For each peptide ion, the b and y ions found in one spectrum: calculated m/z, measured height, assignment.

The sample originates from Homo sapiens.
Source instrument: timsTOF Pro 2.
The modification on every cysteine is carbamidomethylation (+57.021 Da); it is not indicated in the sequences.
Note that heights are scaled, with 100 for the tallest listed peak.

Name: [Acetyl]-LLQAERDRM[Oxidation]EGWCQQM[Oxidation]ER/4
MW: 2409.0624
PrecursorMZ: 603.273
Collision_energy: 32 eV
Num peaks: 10
354.161 6 y5++
397.245 46 b3
468.282 57 b4
693.765 64 y10++
753.425 53 b6
771.816 68 y11++
829.329 48 y12++
907.380 60 y13++
916.414 81 b14++
1024.553 100 b8

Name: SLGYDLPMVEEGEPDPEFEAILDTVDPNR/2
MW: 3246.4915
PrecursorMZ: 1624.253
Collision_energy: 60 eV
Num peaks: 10
386.215 59 y3
501.242 100 y4
649.319 59 b6
701.358 70 y6
746.372 29 b7
816.385 22 y7
877.412 37 b8
929.469 42 y8
976.481 70 b9
1105.523 59 b10

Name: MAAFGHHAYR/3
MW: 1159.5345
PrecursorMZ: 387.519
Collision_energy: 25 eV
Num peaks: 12
274.122 40 b3
338.182 76 y2
342.172 38 y5++
370.683 63 y6++
409.219 19 y3
444.217 58 y7++
479.736 81 y8++
515.254 63 y9++
546.278 73 y4
683.337 27 y5
740.359 100 y6
887.427 21 y7

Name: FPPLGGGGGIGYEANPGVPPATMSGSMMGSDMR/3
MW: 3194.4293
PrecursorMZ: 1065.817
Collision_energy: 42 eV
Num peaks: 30
306.159 11 y2
421.186 4 y3
455.265 9 b4
508.218 10 y4
512.287 9 b5
569.308 22 b6
595.227 14 y11++
645.751 11 y12++
681.269 20 y13++
683.351 9 b8
696.280 13 y6
729.796 14 y14++
740.373 8 b9
778.322 100 y15++
827.321 4 y7
827.856 11 y16++
853.457 6 b10
904.894 22 y18++
910.478 15 b11
971.374 3 y9
1058.406 17 y10
1073.542 7 b12
1143.487 13 y22++
1189.447 6 y11
1202.584 8 b13
1273.621 13 b14
1387.664 7 b15
1458.584 10 y14
1555.637 8 y15
1640.807 8 b18

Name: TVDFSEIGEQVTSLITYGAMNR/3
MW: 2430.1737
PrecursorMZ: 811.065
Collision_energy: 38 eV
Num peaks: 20
316.150 56 b3
463.219 55 b4
463.232 78 y8++
491.239 61 y4
548.261 67 y5
550.251 73 b5
679.293 16 b6
711.324 78 y6
791.898 6 y14++
792.377 86 b7
812.372 92 y7
876.951 100 y16++
925.456 69 y8
1038.540 15 y9
1106.500 37 b10
1125.572 25 y10
1226.620 29 y11
1306.616 35 b12
1393.648 43 b13
1639.811 16 y15

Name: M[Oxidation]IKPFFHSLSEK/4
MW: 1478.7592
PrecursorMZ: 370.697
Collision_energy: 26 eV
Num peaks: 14
261.127 69 b2
276.155 31 y2
363.187 41 y3
390.709 100 b6++
424.219 80 y7++
476.271 58 y4
546.280 40 y9++
563.304 37 y5
633.343 62 b5
667.334 83 b11++
700.362 49 y6
780.411 64 b6
847.431 56 y7
994.499 31 y8